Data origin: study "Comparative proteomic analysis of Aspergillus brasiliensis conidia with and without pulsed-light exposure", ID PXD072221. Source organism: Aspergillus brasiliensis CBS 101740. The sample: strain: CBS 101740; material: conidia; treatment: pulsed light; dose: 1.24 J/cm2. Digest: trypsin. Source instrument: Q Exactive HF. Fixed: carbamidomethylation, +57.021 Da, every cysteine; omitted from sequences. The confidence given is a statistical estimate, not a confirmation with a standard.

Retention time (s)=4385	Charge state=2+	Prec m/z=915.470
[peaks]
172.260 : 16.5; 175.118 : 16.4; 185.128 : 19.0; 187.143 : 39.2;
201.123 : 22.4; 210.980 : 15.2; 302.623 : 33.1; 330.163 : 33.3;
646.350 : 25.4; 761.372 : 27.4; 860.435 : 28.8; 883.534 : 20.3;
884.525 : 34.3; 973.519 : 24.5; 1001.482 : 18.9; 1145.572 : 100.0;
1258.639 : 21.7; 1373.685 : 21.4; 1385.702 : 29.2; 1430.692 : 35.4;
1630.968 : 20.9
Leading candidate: IATNGDLGDLVDQELTR, 0.99
Mods: none | Formula: C76H128N22O30 | Bonds covered: 10 of 16 | Protein's organism: Aspergillus brasiliensis | Precursor neutral mass: 1828.925 Da
Fragment assignments: 175.118 -> y1 | 185.128 -> b2 | 646.350 -> y5 | 761.372 -> y6 | 860.435 -> y7 | 973.519 -> y8 | 1145.572 -> y10 | 1258.639 -> y11 | 1373.685 -> y12 | 1430.692 -> y13